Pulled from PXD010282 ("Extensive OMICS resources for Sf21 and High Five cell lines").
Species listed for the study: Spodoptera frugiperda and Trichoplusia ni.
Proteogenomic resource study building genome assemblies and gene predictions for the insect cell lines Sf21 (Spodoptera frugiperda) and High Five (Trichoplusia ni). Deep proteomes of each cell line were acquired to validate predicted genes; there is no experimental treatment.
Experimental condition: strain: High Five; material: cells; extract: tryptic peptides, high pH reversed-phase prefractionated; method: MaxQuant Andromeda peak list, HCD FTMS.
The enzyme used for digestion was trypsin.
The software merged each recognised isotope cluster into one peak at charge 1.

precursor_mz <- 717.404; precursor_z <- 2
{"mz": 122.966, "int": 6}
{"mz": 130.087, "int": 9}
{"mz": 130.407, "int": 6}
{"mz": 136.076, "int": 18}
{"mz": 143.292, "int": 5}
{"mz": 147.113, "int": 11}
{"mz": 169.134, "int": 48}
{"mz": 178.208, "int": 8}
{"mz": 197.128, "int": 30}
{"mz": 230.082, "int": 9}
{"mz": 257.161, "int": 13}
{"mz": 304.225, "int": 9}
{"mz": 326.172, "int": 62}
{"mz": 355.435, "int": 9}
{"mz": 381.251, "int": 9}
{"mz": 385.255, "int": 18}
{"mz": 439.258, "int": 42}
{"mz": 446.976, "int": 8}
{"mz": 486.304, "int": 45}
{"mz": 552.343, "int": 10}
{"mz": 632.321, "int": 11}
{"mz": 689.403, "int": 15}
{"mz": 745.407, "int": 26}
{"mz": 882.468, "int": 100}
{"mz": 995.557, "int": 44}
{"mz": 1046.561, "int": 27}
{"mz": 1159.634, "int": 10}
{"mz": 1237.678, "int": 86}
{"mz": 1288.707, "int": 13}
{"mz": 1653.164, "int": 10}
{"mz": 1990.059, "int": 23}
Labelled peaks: 882.468 = y7, 1237.678 = y10, 326.172 = b3, 169.134 = a2, 995.557 = y8, 439.258 = b4, 197.128 = b2, 1046.561 = b9, 745.407 = y6, 689.403 = b6, 257.161 = y2-H2O, 632.321 = y5, 147.113 = y1, 552.343 = b5, 1159.634 = b10, 130.087 = y1-NH3
ID: PVEILHLEDIQK [high]
Modified residues: none
Elemental formula: C65H108N16O20
Monoisotopic mass: 1432.7926 Da
Backbone bonds with an ion: 9 of 11
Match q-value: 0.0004
Source protein: ATP-dependent RNA helicase DHX30-like (LOC113499703, A0A7E5W767)
Residues: 494-505
Species: Trichoplusia ni